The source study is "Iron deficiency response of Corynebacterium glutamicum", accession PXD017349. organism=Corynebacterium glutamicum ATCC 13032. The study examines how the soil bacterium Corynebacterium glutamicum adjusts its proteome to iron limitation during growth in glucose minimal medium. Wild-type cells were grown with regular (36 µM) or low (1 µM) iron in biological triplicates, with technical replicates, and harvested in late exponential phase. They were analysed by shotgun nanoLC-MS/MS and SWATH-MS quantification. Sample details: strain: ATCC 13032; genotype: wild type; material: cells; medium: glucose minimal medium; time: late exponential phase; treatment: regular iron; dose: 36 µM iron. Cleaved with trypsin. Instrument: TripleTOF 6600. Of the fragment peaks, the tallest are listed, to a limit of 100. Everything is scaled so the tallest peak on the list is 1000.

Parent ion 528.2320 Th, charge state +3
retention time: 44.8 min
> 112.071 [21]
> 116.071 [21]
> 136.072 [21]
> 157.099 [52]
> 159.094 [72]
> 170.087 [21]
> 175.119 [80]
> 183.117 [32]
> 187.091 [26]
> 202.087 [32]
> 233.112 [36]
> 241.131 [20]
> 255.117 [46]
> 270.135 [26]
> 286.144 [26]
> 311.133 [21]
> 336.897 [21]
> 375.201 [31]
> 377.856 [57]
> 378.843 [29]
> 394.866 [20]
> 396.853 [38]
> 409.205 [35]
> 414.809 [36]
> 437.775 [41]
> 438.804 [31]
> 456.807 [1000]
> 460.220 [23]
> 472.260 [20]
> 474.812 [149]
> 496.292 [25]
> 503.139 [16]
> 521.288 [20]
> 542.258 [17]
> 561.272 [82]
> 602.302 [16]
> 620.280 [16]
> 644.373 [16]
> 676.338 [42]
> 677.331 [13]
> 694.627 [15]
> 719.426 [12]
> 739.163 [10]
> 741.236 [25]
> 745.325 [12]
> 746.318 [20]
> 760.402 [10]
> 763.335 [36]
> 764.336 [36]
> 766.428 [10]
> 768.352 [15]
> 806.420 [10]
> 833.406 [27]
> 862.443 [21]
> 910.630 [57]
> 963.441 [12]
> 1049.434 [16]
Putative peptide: TMNSADTVSDWAER
Conf.: 0.90
Alternatives: none in contention
Modified residues: none
Monoisotopic mass: 1581.6729 Da
Intensity explained: 13%
Organism: Corynebacterium glutamicum
Precursor neutral mass: 1581.674 Da
Assigned peaks:
mz,ion
175.119,y1
375.201,y3
561.272,y4
763.335,y6
963.441,y8
745.325,y6-H2O
746.318,y6-NH3
159.094,Imm-W